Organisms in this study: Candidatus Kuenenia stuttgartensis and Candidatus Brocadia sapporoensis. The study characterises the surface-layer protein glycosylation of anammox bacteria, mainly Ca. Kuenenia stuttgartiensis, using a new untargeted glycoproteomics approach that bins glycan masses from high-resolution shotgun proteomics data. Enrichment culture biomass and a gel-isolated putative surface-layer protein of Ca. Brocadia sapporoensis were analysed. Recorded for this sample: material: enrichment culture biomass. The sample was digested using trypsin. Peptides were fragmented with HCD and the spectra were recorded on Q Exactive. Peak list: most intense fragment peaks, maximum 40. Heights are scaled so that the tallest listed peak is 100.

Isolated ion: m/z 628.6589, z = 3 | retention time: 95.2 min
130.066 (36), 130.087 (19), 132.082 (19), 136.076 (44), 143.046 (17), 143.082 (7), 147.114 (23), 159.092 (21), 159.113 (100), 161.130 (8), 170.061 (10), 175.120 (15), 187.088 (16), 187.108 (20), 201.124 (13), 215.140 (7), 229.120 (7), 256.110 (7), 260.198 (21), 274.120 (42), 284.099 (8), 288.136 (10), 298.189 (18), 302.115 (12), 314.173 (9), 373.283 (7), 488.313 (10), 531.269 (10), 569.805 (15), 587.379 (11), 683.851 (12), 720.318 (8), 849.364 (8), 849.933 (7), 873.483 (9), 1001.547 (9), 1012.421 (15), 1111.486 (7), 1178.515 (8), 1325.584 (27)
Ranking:
* SVFWRDDEYVVDIIK	90%
PTMs: none
Calculated monoisotopic mass: 1882.9465 Da
Intensity explained: 45%
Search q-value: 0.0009
Source protein: Nitrogen regulatory protein P-II-like protein (nrp_4, A0A2C9CKK6)
Residues: 42-56
Order taken from the database: S1-V2, F3-V10
Fragment ions:
130.066 36 ?
130.087 19 y1-NH3
132.082 19 ?
136.076 44 Y immonium
143.046 17 ?
143.082 7 ?
147.114 23 y1
159.092 21 W immonium
159.113 100 a2
161.130 8 ?
170.061 10 ?
175.120 15 ?
187.088 16 ?
187.108 20 b2
201.124 13 int(DI-CO)
215.140 7 ?
229.120 7 int(DI)
256.110 7 ?
260.198 21 y2
274.120 42 ?
284.099 8 ?
288.136 10 ?
298.189 18 ?
302.115 12 ?
314.173 9 int(VVD)
373.283 7 y3
488.313 10 y4
531.269 10 ?
569.805 15 ?
587.379 11 y5
683.851 12 ?
720.318 8 ?
849.364 8 ?
849.933 7 ?
873.483 9 ?
1001.547 9 ?
1012.421 15 ?
1111.486 7 ?
1178.515 8 ?
1325.584 27 ?